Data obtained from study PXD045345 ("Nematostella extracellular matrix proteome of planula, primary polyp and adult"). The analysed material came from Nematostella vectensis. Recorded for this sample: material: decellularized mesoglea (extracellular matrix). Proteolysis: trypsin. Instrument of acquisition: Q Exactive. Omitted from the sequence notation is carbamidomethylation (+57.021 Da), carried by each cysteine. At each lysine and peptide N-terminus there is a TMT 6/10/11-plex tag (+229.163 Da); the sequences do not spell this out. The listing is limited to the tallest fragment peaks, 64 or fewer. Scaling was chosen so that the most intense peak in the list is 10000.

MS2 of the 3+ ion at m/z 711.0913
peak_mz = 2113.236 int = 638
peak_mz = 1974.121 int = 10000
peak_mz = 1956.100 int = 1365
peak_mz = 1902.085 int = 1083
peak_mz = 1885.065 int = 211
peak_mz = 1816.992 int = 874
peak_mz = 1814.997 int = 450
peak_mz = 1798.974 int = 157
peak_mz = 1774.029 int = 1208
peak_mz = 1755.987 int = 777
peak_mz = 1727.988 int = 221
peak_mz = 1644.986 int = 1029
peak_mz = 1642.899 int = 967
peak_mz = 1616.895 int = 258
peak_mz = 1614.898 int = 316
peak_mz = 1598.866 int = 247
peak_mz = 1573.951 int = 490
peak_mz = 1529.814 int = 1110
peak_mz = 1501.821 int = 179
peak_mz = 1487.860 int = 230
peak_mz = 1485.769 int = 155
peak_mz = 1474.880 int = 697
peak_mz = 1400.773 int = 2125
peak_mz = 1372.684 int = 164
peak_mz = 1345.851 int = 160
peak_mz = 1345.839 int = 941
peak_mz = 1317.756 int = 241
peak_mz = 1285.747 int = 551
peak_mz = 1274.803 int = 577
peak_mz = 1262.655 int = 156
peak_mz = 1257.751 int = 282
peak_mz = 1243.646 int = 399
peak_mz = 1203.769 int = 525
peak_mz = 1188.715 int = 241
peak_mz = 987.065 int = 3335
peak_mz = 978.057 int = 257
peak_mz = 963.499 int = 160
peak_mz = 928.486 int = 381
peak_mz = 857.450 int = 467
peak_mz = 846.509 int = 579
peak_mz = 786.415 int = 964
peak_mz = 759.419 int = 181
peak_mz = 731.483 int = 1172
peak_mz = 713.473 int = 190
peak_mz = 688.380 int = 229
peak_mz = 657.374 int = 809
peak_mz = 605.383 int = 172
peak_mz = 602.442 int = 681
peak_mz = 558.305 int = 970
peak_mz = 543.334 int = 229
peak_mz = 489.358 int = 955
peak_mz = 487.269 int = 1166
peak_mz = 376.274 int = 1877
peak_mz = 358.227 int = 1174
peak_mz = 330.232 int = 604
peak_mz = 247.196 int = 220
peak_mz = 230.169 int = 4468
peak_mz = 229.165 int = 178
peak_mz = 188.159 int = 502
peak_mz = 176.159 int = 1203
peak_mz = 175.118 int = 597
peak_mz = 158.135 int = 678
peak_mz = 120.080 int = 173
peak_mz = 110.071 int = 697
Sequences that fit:
#1 QEAVEAAKDELLK: 99%
Elemental formula: C86[13C]12H166N19[15N]3O29
Calculated monoisotopic mass: 2130.2505 Da
Share of listed intensity explained: 51%
From protein: K Homology domain-containing protein (NEMVEDRAFT_v1g211503, A7SFJ6)
Residues: 679-691
Protein's organism: Nematostella vectensis
Ions assigned: 230.169 (cleaved tag), 330.232 (a1), 358.227 (b1), 376.274 (y1), 487.269 (b2), 489.358 (y2), 558.305 (b3), 602.442 (y3), 657.374 (b4), 713.473 (y4-H2O), 731.483 (y4), 786.415 (b5), 846.509 (y5), 857.450 (b6), 928.486 (b7), 1203.769 (y6), 1257.751 (a8), 1274.803 (y7), 1285.747 (b8), 1345.851 (y8), 1400.773 (b9), 1474.880 (y9), 1501.821 (a10), 1529.814 (b10), 1573.951 (y10), 1614.898 (a11), 1642.899 (b11), 1644.986 (y11), 1727.988 (a12), 1755.987 (b12), 1774.029 (y12)